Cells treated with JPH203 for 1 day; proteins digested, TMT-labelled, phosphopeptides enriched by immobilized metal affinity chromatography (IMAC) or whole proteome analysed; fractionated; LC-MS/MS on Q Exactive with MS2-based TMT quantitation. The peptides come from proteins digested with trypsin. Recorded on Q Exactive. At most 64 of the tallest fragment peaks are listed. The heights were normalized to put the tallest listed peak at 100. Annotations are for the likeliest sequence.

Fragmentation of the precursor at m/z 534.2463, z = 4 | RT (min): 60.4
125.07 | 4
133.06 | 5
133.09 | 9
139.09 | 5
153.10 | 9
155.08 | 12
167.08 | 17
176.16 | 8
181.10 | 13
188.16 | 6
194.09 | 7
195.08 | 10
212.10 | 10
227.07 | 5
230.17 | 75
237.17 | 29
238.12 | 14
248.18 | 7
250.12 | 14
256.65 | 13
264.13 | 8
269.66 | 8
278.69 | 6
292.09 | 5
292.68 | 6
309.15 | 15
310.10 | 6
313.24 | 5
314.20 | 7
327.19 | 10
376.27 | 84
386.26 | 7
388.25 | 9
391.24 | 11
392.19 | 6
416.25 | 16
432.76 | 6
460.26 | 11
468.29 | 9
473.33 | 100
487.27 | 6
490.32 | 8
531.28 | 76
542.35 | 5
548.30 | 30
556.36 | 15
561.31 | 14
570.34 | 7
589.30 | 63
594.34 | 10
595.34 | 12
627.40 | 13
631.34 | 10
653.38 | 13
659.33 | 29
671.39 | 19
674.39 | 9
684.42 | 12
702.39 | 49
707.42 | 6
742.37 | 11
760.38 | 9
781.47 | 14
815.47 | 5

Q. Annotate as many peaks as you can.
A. {"y1 +K(tmt)": 376.27, "y2 +P": 473.33, "y2(2+)": 237.17, "b1 +(tmt)-W": 416.25, "b2 +D": 531.28, "b3 +Q": 659.33, "b4 +T": 760.38, "y3-H3PO4": 556.36, "y3-H3PO4(2+)": 278.69, "y4-H3PO4": 627.40, "y4-H3PO4(2+)": 314.20, "y5-H3PO4": 684.42, "y6-H3PO4": 781.47, "y6-H3PO4(2+)": 391.24, "b4-H2O": 742.37, "a1": 388.25, "a3": 631.34, "internal PG": 155.08, "intact tag": 230.17}

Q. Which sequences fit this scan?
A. (tmt)-WDQTADQT(ph)PGAT(ph)PK(tmt) (prob. 98%)